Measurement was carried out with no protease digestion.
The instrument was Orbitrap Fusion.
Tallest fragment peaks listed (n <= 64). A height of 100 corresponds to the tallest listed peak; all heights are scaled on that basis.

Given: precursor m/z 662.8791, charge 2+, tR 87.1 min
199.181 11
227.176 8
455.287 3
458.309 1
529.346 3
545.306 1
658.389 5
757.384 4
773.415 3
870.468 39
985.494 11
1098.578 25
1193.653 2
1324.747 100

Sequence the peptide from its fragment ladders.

Precursor at m/z 662.8791 and 2+, hence neutral mass 1323.744 Da.

Take water plus a proton (19.018) as the start and read the y series from the C-terminus:
y? 458.309: +439.291 = a stretch of undetermined residues
y? 529.346: +71.037 = A
y? 658.389: +129.043 = E
y? 773.415: +115.026 = D
y? 870.468: +97.053 = P
y? 985.494: +115.026 = D
y? 1098.578: +113.084 = L/I
From the last y ion to the intact peptide (MH+): 226.17 = possibly L/I + L/I

b-ion series, N-terminus onward, starting at 1.007 (a proton):
b2 227.176: +226.169 = possibly L/I + L/I
b4 455.287: +228.111 = tentatively D + L/I, or E + V, or M + P, order unknown
b? 1193.653: +738.366 = a stretch of undetermined residues
Remainder from the last b ion to MH+ minus water: 113.09 = L/I

Given the precursor mass, the b ion at 1193.653 and the y ion at 458.309 break bonds that are 326.20 apart: a stretch of undetermined residues

So far the sequence reads [226.169 Da]LDPDEA[326.20 Da]L, with masses in place of the unread parts. Any L could be I.

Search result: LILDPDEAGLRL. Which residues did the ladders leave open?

226.169 = LI (calculated 226.168)
326.20 = GLR (calculated 326.207)
Whole peptide: calculated 1323.740 Da, measured 1323.744.

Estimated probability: 99%
Peak assignments: 199.181 a2 | 227.176 b2 | 455.287 b4 | 458.309 y4 | 529.346 y5 | 658.389 y6 | 773.415 y7 | 870.468 y8 | 985.494 y9 | 1098.578 y10 | 1193.653 b11 | 1324.747 precursor